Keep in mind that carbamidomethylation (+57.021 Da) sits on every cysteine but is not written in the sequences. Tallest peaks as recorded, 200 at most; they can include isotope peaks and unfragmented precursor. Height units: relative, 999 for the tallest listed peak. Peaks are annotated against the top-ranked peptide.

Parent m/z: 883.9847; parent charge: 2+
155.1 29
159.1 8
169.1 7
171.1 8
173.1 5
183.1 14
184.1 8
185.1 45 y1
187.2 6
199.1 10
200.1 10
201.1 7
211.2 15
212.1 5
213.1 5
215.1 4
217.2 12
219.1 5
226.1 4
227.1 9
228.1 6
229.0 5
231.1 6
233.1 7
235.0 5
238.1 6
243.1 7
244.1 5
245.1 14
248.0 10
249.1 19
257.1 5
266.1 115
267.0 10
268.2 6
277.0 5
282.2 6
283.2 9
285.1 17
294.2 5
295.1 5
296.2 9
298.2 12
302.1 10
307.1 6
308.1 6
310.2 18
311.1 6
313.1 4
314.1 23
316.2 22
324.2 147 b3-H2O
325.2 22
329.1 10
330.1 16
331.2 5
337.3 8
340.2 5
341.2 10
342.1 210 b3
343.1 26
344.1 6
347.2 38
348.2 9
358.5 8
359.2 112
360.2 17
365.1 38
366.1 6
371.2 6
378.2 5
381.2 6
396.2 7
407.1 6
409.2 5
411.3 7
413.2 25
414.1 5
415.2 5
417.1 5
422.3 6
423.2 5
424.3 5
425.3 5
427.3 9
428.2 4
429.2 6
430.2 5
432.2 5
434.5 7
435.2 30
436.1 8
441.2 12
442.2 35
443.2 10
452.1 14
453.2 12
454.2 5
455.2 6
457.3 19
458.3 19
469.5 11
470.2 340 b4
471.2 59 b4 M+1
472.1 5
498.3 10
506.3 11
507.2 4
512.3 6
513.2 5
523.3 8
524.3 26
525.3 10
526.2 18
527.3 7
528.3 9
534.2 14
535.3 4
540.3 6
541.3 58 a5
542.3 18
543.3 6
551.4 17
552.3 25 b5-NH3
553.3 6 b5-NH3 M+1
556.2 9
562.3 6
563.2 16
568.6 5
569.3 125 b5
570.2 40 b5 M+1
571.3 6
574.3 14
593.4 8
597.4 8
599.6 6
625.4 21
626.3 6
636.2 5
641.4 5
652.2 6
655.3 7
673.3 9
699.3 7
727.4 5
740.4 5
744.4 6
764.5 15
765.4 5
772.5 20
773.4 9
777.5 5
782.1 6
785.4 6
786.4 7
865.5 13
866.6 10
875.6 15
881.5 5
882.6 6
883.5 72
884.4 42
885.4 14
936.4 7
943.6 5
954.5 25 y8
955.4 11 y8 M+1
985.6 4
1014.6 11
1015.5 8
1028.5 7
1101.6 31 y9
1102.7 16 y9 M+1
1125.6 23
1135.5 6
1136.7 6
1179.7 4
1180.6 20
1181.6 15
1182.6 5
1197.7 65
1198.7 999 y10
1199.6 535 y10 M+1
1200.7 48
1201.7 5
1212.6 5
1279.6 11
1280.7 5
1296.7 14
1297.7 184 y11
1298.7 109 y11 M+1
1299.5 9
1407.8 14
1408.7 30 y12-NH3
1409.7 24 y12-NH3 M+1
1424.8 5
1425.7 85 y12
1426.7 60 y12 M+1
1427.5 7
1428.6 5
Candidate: GFHQVPFAPIVFIER[Label:13C(6)15N(4)]
Assignment confidence: 99%
Mods: a heavy SILAC label on R15
Elemental formula: C80[13C]6H125N17[15N]4O19
Error: +0.3 ppm
Share of listed intensity explained: 60%
Protein match: Glutamine--tRNA ligase (QARS1, P47897)
Protein positions: 602-616
Measured neutral mass: 1765.955 Da

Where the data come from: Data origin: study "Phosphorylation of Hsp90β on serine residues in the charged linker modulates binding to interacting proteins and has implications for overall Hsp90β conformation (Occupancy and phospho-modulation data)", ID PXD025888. The specimen is from Homo sapiens. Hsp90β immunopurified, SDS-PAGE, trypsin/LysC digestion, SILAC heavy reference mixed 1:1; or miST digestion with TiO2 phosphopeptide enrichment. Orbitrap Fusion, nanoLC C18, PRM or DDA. The experiment used Orbitrap Fusion as its mass spectrometer. Fragment masses are of low resolution, good to about 0.5 m/z.